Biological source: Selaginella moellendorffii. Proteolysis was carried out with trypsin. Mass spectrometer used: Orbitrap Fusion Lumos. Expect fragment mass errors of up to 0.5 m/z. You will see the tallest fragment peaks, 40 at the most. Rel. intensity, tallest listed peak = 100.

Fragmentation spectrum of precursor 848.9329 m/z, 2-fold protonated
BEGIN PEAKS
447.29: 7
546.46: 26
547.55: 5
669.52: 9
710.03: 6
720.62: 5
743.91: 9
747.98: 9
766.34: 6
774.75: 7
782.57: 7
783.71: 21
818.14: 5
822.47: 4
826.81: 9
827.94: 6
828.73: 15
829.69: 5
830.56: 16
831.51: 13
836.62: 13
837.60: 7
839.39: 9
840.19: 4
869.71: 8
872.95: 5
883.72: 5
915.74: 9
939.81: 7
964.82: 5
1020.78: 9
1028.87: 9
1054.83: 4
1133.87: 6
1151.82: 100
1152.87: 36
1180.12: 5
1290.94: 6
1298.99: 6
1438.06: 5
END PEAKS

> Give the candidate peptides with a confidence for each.
LVDAFPGQSIDFFGAL
Conf.: 99%

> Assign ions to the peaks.
1151.82 (y11); 1152.87 (y11 isotope); 546.46 (b5); 828.73 (b8); 669.52 (y6); 1028.87 (b10); 915.74 (b9); 869.71 (y8); 782.57 (y7); 1290.94 (b12); 1298.99 (y12); 1133.87 (y11-H2O); 1438.06 (b13); 829.69 (b8 isotope); 547.55 (b5 isotope); 1054.83 (y10)

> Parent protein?
Ribulose bisphosphate carboxylase/oxygenase activase, chloroplastic (SELMODRAFT_445595, D8SJU9), residues 338 to 353 (other genes whose proteins hold it: 1).

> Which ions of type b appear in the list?
b5, b8, b9, b10, b12 and b13.

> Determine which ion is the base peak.
The ion y11 gives the peak at m/z 1151.82; it corresponds to the last 11 residues (PGQSIDFFGAL), charge 1+.